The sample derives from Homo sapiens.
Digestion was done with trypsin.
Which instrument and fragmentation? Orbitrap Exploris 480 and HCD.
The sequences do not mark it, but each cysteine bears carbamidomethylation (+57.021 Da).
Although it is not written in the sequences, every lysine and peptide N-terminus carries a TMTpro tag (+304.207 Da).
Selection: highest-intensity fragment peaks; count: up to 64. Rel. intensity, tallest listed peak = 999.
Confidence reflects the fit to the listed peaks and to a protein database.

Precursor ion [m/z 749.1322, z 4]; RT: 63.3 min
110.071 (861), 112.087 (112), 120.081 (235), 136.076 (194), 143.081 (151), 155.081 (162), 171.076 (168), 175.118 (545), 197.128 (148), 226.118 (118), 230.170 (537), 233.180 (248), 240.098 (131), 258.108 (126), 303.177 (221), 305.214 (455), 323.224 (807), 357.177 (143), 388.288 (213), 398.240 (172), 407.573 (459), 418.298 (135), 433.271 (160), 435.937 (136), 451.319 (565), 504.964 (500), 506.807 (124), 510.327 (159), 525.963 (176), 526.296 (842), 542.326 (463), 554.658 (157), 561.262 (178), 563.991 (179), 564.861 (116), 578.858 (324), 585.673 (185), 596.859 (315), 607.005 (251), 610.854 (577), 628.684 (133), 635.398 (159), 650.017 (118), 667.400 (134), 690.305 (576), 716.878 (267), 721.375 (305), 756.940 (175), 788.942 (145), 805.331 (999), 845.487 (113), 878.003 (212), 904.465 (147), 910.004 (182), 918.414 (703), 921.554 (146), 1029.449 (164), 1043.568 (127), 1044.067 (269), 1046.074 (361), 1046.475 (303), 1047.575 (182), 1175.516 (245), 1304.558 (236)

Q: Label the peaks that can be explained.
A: 110.071 (imm(H)), 112.087 (imm(R-NH3)), 175.118 (y1), 240.098 (int EQ-H2O), 258.108 (int EQ), 303.177 (y3), 305.214 (whole tag), 357.177 (int IQD), 407.573 (b5³⁺), 506.807 (b3²⁺), 526.296 (b8³⁺), 542.326 (b4²⁺), 561.262 (y5), 563.991 (b9³⁺), 607.005 (b10³⁺), 610.854 (b5²⁺), 650.017 (b11³⁺), 667.400 (b6²⁺), 690.305 (y6), 788.942 (b8²⁺), 805.331 (y7), 845.487 (b9²⁺), 910.004 (b10²⁺), 918.414 (y8), 1029.449 (y9-NH3), 1046.475 (y9), 1175.516 (y10), 1304.558 (y11)

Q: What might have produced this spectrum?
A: KM(ox)QAHIQDLEEQLDEEEGAR [99%]